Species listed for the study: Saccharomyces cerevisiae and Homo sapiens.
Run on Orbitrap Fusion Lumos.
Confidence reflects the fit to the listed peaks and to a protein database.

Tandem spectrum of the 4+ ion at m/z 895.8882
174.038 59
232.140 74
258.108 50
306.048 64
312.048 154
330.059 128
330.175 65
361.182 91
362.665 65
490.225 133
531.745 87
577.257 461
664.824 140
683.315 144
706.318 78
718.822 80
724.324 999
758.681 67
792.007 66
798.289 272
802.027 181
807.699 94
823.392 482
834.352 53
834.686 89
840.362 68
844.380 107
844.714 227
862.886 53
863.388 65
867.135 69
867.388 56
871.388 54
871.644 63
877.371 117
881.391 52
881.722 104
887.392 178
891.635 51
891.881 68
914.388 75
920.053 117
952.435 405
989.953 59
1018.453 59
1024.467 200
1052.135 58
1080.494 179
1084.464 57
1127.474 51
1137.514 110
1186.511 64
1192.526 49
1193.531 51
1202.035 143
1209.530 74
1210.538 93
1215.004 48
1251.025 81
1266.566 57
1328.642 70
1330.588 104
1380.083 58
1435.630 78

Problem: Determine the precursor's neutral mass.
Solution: 3579.524 Da, obtained as 4 × (m/z − 1.00728).

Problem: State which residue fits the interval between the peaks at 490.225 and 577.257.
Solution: The gap equals 87.032 and corresponds to serine (S), which has a residue mass of 87.032.

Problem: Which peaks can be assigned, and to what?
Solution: 232.140 y2, 258.108 EQ internal, 330.175 b3, 361.182 y3, 362.665 y6++, 490.225 y4, 531.745 y9-H2O++, 577.257 y5, 664.824 b12++, 724.324 y6, 823.392 y7, 834.352 b22+++, 834.686 b22+++ iso1, 871.388 prec-H3PO4++++, 871.644 prec-H3PO4++++ iso1, 891.635 prec-NH3++++, 891.881 prec-NH3++++ iso1, 920.053 b24+++, 952.435 y8, 989.953 b18++, 1024.467 b19-H3PO4++, 1080.494 y9, 1084.464 y28+++, 1137.514 b21-H3PO4++, 1186.511 b21++, 1202.035 b22-H3PO4++, 1209.530 y10, 1210.538 y10 iso1, 1251.025 b22++, 1328.642 b12, 1330.588 b24-H3PO4++, 1435.630 y12

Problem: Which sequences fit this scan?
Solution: SNKTTSSHEEKVPSHEEAS[Phospho]PEEQEVFSEEGR (0.90); else SNKTTSSHEEKVPS[Phospho]HEEASPEEQEVFSEEGR (0.05)
The peaks do not settle the modification site.

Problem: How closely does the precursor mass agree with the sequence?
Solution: m/z (calc) = 895.8891; error = -1.1 ppm.

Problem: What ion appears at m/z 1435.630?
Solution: m/z 1435.630 corresponds to y12, i.e. the last 12 residues (PEEQEVFSEEGR), charge 1+.